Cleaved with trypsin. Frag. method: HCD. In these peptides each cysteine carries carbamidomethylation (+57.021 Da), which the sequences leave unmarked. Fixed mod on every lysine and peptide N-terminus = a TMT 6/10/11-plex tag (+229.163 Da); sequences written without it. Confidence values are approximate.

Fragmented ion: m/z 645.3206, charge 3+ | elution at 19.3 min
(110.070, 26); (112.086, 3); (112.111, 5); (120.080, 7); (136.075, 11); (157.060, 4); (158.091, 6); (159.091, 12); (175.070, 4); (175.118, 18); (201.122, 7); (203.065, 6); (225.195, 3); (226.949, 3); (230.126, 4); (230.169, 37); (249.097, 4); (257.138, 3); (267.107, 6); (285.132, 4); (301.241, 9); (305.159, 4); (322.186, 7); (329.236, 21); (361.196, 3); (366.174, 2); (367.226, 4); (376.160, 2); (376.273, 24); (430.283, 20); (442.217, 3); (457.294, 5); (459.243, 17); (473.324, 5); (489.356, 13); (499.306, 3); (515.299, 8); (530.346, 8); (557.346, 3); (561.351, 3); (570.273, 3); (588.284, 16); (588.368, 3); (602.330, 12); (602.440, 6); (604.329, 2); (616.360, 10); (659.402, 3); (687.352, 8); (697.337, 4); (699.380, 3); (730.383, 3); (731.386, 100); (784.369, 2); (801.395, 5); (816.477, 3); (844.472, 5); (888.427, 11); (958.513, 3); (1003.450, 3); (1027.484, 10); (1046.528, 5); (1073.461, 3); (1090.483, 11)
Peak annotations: {"175.12": "y1", "322.19": "y2", "459.24": "y3", "230.13": "y3²⁺", "588.28": "y4", "687.35": "y5", "801.40": "y6", "888.43": "y7", "1003.45": "y8", "1090.48": "y9", "329.24": "b1", "430.28": "b2", "616.36": "b3", "731.39": "b4", "844.47": "b5", "1046.53": "b7", "158.09": "y1-NH3", "305.16": "y2-NH3", "442.22": "y3-NH3", "570.27": "y4-H2O", "784.37": "y6-NH3", "1073.46": "y9-NH3", "301.24": "a1", "588.37": "a3", "816.48": "a5", "175.07": "int(SD-CO)", "201.12": "int(IS)", "203.07": "int(SD)", "249.10": "int(EH-H2O)", "257.14": "int(HF-CO)", "267.11": "int(EH)", "285.13": "int(HF)", "366.17": "int(VEH)", "110.07": "Imm-H", "112.09": "Imm-R-NH3", "120.08": "Imm-F", "159.09": "Imm-W", "230.17": "cleaved tag"}
Best candidate: VTWDISDSNVEHFR
Confidence: confident, 99%
Modifications: only the fixed ones
Share of listed intensity explained: 73%
Bond coverage: 13 of 13
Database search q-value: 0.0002
Order taken from the database: none